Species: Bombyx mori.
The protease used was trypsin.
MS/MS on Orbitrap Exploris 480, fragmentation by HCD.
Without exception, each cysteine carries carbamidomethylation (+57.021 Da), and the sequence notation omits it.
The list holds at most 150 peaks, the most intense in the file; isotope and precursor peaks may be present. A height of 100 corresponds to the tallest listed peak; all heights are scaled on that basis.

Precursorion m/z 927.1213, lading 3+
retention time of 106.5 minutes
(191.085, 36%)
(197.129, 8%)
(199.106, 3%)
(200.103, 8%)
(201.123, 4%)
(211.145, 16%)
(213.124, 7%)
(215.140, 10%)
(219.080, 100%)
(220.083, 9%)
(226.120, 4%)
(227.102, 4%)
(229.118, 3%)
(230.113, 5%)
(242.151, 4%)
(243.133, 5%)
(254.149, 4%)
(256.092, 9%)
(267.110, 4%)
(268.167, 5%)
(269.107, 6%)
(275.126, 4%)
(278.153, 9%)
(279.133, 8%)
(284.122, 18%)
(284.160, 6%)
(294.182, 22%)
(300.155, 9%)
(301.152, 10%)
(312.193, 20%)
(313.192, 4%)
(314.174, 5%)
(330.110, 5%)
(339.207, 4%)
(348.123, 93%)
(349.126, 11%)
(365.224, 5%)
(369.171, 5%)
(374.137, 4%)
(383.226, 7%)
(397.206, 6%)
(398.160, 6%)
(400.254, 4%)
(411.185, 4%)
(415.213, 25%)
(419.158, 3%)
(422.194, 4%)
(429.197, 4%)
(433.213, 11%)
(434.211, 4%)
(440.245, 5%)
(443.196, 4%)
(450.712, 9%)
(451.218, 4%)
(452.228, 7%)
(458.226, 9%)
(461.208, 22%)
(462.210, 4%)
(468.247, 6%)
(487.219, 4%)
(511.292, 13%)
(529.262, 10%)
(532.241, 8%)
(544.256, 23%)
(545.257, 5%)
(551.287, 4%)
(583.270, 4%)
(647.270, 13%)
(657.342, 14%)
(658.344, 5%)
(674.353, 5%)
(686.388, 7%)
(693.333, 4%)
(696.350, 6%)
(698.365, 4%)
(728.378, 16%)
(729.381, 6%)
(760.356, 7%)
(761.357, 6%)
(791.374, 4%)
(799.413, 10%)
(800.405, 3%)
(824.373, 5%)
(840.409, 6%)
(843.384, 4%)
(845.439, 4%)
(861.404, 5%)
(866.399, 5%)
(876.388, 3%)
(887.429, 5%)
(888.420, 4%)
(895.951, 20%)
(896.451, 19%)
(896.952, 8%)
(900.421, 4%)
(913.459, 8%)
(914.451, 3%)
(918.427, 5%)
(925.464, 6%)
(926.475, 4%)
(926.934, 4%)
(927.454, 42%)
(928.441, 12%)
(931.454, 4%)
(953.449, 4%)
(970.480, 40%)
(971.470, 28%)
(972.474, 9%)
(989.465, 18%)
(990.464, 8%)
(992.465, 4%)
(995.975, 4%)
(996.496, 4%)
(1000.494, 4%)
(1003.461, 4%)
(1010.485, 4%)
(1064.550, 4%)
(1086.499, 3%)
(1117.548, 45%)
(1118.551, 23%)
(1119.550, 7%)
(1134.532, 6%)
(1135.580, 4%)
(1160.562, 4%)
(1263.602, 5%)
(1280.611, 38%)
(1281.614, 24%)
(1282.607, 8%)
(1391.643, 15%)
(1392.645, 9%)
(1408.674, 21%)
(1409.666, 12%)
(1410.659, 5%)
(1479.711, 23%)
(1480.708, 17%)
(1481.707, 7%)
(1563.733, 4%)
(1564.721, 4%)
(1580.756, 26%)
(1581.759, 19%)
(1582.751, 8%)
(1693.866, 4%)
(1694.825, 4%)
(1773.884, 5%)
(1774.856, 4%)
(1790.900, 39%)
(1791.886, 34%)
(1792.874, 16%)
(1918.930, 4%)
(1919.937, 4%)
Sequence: M[Oxidation]AEIADLTGAPITAQYFGNAAIEHMK
Confidence: confident, 99%
Modifications: oxidation on M1 | Calculated mass: 2778.3357 Da | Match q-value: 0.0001 | Taxon: Bombyx mori
Fragment assignments:
ion	m/z
a2	191.085
internal-LT-H2O	197.129
internal-AQ	200.103
internal-DL-CO	201.123
internal-PI	211.145
internal-LT	215.140
b2	219.080
b2 isotope	220.083
internal-GAP	226.120
internal-DL	229.118
internal-TGA	230.113
internal-EI	243.133
internal-EH	267.110
internal-HM	269.107
y2	278.153
b3-CH4SO	284.122
internal-PIT-H2O	294.182
internal-IAD	300.155
internal-TAQ	301.152
internal-PIT	312.193
internal-AEI	314.174
b3-H2O	330.110
b3	348.123
b3 isotope	349.126
b4-CH4SO	397.206
y3	415.213
internal-EIAD	429.197
a4	433.213
b4-H2O	443.196
b4	461.208
b4 isotope	462.210
b5-CH4SO	468.247
internal-PITAQ	511.292
b5	532.241
y4	544.256
y4 isotope	545.257
b6-CH4SO	583.270
b6	647.270
y5	657.342
y5 isotope	658.344
internal-PITAQY	674.353
y6	728.378
y6 isotope	729.381
b7	760.356
b7 isotope	761.357
y7	799.413
b8	861.404
y16-NH3 2+	887.429
y16 2+	895.951
y16 2+ isotope	896.451
y16 2+ 2nd isotope	896.952
b9-H2O	900.421
y8	913.459
b9	918.427
b10-CH4SO	925.464
b10-CH4SO isotope	926.475
y9-NH3	953.449
y9	970.480
b10	989.465
b10 isotope	990.464
y10	1117.548
y10 isotope	1118.551
y10 2nd isotope	1119.550
y11	1280.611
y11 isotope	1281.614
y11 2nd isotope	1282.607
y12-NH3	1391.643
y12-NH3 isotope	1392.645
y12	1408.674
y12 isotope	1409.666
y12 2nd isotope	1410.659
y13	1479.711
y13 isotope	1480.708
y13 2nd isotope	1481.707
y14-NH3	1563.733
y14	1580.756
y14 isotope	1581.759
y14 2nd isotope	1582.751
y16	1790.900